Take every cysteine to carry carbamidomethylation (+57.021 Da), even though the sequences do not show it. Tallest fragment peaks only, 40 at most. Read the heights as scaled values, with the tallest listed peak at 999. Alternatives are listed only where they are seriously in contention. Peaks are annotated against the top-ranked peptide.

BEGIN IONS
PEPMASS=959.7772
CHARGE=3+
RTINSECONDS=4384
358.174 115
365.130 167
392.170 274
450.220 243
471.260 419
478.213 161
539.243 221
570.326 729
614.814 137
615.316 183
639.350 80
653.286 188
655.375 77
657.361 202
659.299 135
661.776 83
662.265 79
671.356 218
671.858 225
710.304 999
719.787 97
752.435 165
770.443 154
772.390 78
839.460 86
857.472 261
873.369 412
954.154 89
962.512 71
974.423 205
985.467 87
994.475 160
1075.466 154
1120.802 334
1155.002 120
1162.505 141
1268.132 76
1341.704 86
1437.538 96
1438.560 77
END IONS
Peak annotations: b_3 358.17 | internal FGC 365.13 | y_3 392.17 | b_4 471.26 | y_4 539.24 | b_5 570.33 | b_6-H2O 639.35 | y_5 653.29 | b_6 657.36 | y_11++ 661.78 | y_6 710.30 | b_7-H2O 752.44 | b_7 770.44 | b_8-H2O 839.46 | b_8 857.47 | y_7 873.37 | y_8 974.42 | y_9 1075.47 | y_10 1162.51 | b_12 1341.70 | y_12 1437.54
Proposed peptide: TQQLVSLSEQNLVDCSTTYGNFGCR
Confidence: 99%
Formula: C119H189N35O44S2
Monoisotopic mass: 2876.3069 Da
Precursor error: +1.0 ppm
Intensity explained: 66%
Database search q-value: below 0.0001
Precursor neutral mass: 2876.310 Da

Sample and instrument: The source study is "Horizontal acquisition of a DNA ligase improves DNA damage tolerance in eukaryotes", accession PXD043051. The sample was taken from Adineta vaga. Sample details: material: whole animal soluble protein extract. Enzymatic digestion was performed using trypsin. Spectra from timsTOF Pro.